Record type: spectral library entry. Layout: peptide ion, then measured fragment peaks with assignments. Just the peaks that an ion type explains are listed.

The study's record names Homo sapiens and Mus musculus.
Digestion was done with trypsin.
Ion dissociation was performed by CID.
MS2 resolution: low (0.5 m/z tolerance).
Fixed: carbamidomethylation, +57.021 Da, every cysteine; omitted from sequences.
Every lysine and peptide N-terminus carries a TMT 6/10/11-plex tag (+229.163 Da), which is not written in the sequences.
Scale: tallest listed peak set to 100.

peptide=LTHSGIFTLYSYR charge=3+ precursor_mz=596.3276
[354.34, 23] [b5-H2O++],
[363.23, 34] [b5++],
[410.77, 9] [b6-H2O++],
[419.91, 80] [b6++],
[425.19, 9] [y3],
[444.25, 6] [b2],
[493.26, 43] [b7++],
[534.90, 100] [b8-H2O++],
[543.95, 15] [b8++],
[588.12, 31] [y4],
[590.31, 47] [prec-H2O+++],
[681.95, 8] [b10++],
[701.40, 21] [y5],
[702.60, 2] [y5 isotope],
[802.30, 36] [y6],
[803.27, 10] [y6 isotope],
[949.35, 54] [y7],
[950.43, 12] [y7 isotope]
Reliability: 99%

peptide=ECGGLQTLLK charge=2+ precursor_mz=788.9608
[359.20, 34] [b1],
[376.26, 79] [y1],
[489.51, 100] [y2],
[491.39, 26] [a2],
[519.20, 24] [b2],
[633.30, 31] [b4],
[685.46, 21] [y4-H2O],
[703.56, 58] [y4],
[728.35, 21] [b5-H2O],
[975.43, 37] [b7],
[1070.55, 39] [b8-H2O],
[1088.57, 35] [b8],
[1201.70, 58] [b9],
[1218.77, 64] [y9]
Reliability: 99%

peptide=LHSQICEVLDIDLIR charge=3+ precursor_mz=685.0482
[348.30, 12] [b4++],
[401.32, 4] [y3],
[404.85, 14] [b5++],
[480.39, 9] [b2],
[484.82, 17] [b6++],
[516.42, 19] [y4],
[517.38, 3] [y4 isotope],
[549.41, 67] [b7++],
[567.32, 3] [b3],
[599.09, 100] [b8++],
[623.37, 7] [y10++],
[629.46, 20] [y5],
[630.42, 3] [y5 isotope],
[655.53, 26] [b9++],
[695.54, 10] [b4],
[696.60, 2] [b4 isotope],
[713.08, 45] [b10++],
[744.36, 45] [y6],
[745.43, 8] [y6 isotope],
[769.75, 8] [b11++],
[808.39, 19] [b5],
[809.30, 4] [b5 isotope],
[826.81, 11] [b12++],
[857.54, 44] [y7],
[858.48, 19] [y7 isotope],
[883.92, 10] [b13++],
[956.45, 11] [y8],
[957.49, 8] [y8 isotope],
[1085.60, 13] [y9],
[1245.75, 7] [y10],
[1246.63, 4] [y10 isotope]
Reliability: 99%